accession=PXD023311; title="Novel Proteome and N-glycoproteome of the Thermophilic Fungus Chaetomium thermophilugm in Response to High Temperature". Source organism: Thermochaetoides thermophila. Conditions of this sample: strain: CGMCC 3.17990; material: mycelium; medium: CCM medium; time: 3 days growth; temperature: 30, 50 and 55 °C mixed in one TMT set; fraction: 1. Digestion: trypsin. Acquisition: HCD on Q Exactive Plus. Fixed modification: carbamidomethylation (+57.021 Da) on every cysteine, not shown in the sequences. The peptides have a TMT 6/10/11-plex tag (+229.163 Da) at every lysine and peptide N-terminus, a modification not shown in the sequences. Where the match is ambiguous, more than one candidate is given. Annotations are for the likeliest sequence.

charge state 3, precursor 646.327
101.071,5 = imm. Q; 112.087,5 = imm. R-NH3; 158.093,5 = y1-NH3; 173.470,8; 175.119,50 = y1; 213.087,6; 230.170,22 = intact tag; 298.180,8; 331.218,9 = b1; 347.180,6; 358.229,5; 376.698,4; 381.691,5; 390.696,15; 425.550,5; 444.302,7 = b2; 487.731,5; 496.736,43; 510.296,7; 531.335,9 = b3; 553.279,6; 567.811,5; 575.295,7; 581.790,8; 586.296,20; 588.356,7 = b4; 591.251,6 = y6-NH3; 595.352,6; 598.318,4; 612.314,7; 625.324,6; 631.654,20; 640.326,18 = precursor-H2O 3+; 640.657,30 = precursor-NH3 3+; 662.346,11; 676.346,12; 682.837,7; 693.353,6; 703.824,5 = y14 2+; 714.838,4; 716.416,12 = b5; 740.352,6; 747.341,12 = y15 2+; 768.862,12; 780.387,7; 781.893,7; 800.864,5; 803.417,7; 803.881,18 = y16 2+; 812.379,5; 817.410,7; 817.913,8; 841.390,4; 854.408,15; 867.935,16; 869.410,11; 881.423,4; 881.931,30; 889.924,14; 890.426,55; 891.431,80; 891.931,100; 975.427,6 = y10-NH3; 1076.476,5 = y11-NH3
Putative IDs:
- TLSGQQTGAQQPGGAER and a sodium ion in place of a proton (+21.982 Da), position not fixed by the fragments	low, 40%
- something unlisted	low, 60%